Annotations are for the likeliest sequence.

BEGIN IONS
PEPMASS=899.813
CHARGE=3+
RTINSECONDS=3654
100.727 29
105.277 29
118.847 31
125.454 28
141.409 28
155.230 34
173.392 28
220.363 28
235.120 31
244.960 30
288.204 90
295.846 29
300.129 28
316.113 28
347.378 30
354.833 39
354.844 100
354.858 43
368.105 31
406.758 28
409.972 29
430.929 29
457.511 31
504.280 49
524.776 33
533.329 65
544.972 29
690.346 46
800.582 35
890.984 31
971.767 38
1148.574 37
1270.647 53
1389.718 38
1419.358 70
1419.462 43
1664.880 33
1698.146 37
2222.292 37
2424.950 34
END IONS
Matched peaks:
288.20 y(2) +IR
504.28 y(4) +SE
690.35 y(6) +GE
1664.88 y(12)
533.33 b(2) +[TMTpro]-LD
1148.57 b(7)
890.98 b(10)++ +AEK[TMTpro]
Ranked matches:
1) [TMTpro]-LDEELEDAEK[TMTpro]NLGESEIR, probable
Formula: C102[13C]14H191N25[15N]4O43; Calculated mass: 2696.4002 Da; Cleavages seen: 7 of 17

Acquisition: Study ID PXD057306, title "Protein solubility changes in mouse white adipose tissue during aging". Sample: Mus musculus. Recorded for this sample: run type: fraction series; material: white adipose tissue; fraction: basic pH reverse phase fraction 12. Digested with trypsin. These are HCD spectra acquired on Q Exactive HF.